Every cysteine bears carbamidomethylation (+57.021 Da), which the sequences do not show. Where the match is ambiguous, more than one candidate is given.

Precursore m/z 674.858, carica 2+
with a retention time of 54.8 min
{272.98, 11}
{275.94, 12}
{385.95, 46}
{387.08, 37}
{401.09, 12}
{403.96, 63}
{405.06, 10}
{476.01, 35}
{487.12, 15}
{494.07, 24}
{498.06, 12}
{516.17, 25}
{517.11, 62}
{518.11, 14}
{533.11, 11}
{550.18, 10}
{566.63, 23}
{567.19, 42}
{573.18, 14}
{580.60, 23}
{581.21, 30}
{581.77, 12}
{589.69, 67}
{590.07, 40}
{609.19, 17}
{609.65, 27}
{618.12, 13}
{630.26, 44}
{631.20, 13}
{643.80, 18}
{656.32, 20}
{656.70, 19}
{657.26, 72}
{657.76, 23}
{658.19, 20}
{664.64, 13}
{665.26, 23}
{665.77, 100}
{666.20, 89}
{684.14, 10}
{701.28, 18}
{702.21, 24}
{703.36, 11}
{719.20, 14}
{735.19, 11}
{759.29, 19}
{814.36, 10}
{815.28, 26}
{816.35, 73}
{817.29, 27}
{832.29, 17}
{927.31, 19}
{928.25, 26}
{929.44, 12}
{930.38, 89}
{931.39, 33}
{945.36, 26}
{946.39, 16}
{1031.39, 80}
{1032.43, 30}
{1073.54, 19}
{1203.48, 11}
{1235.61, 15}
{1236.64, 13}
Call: IGFTNGELIQEK
How sure: high, 95%
Close rivals: IGFTNGELLQEK, very low, 5%
Leucine and isoleucine cannot be told apart here.
Modifications: none | Formula: C60H97N15O20 | Residues whose order the peaks leave open: E11-K12
Annotation (best match): 275.94 [y2], 401.09 [b4-H2O], 403.96 [y3], 405.06 [y3 isotope], 516.17 [b5-NH3], 517.11 [y4], 518.11 [y4 isotope], 533.11 [b5], 573.18 [b6-NH3], 589.69 [y10^2], 590.07 [b6], 630.26 [y5], 631.20 [y5 isotope], 665.77 [p-H2O^2], 701.28 [b7-H2O], 702.21 [b7-NH3], 703.36 [b7-NH3 isotope], 719.20 [b7], 759.29 [y6], 814.36 [b8-H2O], 815.28 [b8-NH3], 816.35 [y7], 817.29 [y7 isotope], 832.29 [b8], 927.31 [b9-H2O], 928.25 [b9-NH3], 929.44 [b9-NH3 isotope], 930.38 [y8], 931.39 [y8 isotope], 945.36 [b9], 946.39 [b9 isotope], 1031.39 [y9], 1032.43 [y9 isotope], 1073.54 [b10], 1235.61 [y11], 1236.64 [y11 isotope]

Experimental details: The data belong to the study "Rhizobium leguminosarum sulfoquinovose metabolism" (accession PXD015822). Sampled organism(s): Rhizobium cf. leguminosarum. Sample conditions: material: whole cell lysate; treatment: sulfoquinovose. The proteins were cleaved with trypsin. Instrument: LTQ Orbitrap Elite (fragmentation by CID). Expect fragment mass errors of up to 0.5 m/z.